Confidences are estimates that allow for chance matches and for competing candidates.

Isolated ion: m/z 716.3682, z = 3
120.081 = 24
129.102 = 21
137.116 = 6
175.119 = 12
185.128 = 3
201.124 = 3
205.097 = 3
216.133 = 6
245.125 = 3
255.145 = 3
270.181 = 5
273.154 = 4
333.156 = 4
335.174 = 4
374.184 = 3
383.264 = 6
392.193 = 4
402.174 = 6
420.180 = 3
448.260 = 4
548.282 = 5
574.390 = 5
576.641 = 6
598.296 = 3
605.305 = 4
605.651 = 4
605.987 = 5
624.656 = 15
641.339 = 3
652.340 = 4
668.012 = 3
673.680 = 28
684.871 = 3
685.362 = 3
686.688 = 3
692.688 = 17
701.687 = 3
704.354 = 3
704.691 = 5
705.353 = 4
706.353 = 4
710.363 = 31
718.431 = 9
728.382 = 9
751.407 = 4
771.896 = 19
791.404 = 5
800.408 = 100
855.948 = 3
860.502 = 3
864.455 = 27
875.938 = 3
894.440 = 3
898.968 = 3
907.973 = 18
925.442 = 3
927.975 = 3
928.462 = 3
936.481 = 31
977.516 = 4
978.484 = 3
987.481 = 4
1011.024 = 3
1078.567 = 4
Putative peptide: AGFGSKGSSSSVTSRVYQVSR
Assignment confidence: confident
Formula: C90H147N29O32
Intensity explained: 74%
Cleavages seen: 12 of 20
Species: Homo sapiens
Precursor neutral mass: 2146.083 Da
Peak assignments: y1 (175.119), y5 (652.340), y6 (751.407), y12++ (684.871), y13++ (728.382), y14++ (771.896), y15++ (800.408), y16++ (864.455), y17++ (907.973), y18++ (936.481), y18+++ (624.656), y19+++ (673.680), y20+++ (692.688), b4 (333.156), b6 (548.282), b7 (605.305), y2-NH3 (245.125), y8-NH3 (977.516), y9-NH3 (1078.567), y15-H2O++ (791.404), y16-NH3++ (855.948), y17-H2O++ (898.968), y18-NH3++ (927.975), b5-H2O (402.174), b20-NH3++ (978.484), precursor-H2O+++ (710.363), int(VT) (201.124), int(GF) (205.097), int(SK) (216.133), int(GSK-H2O) (255.145), int(GSK) (273.154), Imm-F (120.081)

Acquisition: The specimen is from Homo sapiens. Conditions of this sample: material: FFPE prostate tissue; extract: whole cell protein extract; method: super-SILAC spike-in, SAX fractionation, Q Exactive. enzyme=trypsin. Spectra were acquired by HCD fragmentation.